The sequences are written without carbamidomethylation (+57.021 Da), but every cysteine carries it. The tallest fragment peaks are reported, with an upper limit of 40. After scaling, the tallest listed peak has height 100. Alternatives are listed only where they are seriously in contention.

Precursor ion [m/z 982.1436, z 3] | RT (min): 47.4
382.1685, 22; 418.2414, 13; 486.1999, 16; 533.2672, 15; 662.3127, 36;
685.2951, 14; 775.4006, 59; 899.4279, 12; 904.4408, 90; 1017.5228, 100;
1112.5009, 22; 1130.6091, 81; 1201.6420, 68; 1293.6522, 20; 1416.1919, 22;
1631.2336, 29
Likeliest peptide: SFFVGSTFEGAPMEQQALLELEDTAAR, 90%
Chemical formula: C130H198N32O44S | Theoretical neutral mass: 2943.3960 Da | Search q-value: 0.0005 | Source protein: ATP-dependent protease La (LON) domain protein (LCP1, Q9FXH3)
Fragment matches:
418.24 y4
486.20 internal-PMEQ
533.27 y5
662.31 y6
685.30 internal-PMEQQA
775.40 y7
899.43 y16-NH3++
904.44 y8
1017.52 y9
1112.50 b11-H2O
1130.61 y10
1201.64 y11

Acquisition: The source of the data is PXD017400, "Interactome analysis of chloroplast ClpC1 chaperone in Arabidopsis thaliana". The biological material was derived from Arabidopsis thaliana. Recorded for this sample: material: rosette leaf, StrepTactin affinity eluate. Enzymatic digestion was performed using trypsin. Tandem mass spectra were obtained on Q Exactive.